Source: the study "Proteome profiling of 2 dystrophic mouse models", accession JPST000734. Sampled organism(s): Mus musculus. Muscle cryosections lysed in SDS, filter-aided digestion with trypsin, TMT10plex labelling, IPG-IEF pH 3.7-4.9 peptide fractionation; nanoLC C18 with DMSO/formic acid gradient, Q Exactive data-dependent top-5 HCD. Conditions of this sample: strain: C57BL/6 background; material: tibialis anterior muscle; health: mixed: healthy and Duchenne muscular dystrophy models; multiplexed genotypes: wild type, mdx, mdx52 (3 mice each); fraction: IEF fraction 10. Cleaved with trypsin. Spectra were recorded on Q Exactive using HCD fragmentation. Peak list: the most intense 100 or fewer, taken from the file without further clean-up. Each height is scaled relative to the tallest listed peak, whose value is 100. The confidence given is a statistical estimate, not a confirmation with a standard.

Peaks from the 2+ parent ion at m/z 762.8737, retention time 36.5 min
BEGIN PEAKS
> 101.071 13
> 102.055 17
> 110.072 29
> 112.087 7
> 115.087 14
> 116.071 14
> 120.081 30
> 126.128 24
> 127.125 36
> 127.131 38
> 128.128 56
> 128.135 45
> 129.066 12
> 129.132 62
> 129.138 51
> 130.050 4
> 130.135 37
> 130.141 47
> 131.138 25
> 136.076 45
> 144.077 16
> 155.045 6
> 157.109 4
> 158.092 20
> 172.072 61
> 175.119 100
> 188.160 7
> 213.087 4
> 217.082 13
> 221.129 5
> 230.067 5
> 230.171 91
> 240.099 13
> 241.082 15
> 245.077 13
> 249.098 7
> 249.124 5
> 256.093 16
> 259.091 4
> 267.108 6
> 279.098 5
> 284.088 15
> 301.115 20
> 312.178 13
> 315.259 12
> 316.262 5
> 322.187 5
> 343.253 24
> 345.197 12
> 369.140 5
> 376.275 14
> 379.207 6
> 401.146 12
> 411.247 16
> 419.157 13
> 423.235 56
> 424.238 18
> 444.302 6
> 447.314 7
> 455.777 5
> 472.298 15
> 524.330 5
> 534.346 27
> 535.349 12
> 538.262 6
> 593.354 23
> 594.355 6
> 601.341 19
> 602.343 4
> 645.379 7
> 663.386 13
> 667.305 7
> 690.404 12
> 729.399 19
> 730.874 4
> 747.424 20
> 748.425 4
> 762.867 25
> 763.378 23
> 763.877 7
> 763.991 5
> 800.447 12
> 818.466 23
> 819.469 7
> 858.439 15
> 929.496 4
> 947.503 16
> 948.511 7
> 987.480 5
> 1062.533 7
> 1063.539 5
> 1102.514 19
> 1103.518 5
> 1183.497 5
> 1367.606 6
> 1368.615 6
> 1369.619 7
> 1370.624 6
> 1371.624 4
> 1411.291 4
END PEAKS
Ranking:
* [TMT6plex]-LEEQEEDTFR: confident, 99%
PTMs: a TMT 6/10/11-plex tag on the N-terminus
Protein's organism: Mus musculus
Measured neutral mass: 1523.733 Da
Order not shown by the fragments: none
Peak annotations:
- y(1), 175.12
- y(2), 322.19
- y(3), 423.24
- y(4), 538.26
- y(5), 667.31
- b(1), 343.25
- b(2), 472.30
- b(3), 601.34
- b(4), 729.40
- b(5), 858.44
- b(6), 987.48
- b(7), 1102.51
- y(1)-18, 157.11
- y(1)-17, 158.09
- a(1), 315.26
- a(2), 444.30
- imm. Q, 101.07
- imm. E, 102.06
- imm. R-17, 112.09
- imm. F, 120.08
- tag ion, 230.17
- reporter, 126.13
- reporter, 127.13
- reporter, 127.13
- reporter, 128.13
- reporter, 128.14
- reporter, 129.13
- reporter, 129.14
- reporter, 130.14
- reporter, 130.14
- reporter, 131.14
- a(1) isotope, 316.26
- y(3) isotope, 424.24
- b(3) isotope, 602.34
- b(7) isotope, 1103.52